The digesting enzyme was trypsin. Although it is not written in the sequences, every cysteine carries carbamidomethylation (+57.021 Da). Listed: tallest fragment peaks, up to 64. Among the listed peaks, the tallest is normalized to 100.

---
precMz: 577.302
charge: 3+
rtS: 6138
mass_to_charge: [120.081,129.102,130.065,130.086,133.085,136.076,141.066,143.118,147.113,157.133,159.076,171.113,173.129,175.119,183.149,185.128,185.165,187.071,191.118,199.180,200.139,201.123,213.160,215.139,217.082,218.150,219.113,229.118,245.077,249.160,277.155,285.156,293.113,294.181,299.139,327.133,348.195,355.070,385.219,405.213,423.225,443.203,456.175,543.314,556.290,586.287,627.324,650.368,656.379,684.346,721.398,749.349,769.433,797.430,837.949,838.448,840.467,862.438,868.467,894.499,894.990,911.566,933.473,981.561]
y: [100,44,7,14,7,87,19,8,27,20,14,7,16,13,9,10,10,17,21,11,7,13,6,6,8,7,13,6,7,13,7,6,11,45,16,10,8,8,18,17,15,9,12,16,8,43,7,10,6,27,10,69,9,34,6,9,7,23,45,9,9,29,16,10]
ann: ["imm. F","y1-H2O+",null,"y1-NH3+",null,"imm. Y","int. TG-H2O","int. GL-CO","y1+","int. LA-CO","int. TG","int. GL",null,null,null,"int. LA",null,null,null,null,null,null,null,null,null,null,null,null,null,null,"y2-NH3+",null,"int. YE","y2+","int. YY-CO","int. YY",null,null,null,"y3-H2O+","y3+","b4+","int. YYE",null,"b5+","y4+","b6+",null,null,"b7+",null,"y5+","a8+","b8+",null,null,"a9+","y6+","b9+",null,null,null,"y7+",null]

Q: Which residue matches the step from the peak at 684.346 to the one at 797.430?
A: Gap: 113.084 | Match: leucine or isoleucine (L/I) | Residue mass: 113.084

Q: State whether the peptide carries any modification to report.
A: No, none.

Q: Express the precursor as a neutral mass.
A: M = (m/z − 1.00728) × 3 = 1728.884 Da.

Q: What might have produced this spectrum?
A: FTGHLAGLALYYEFK
Probability correct: 0.99
Could also be: none

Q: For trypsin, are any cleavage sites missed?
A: It has none.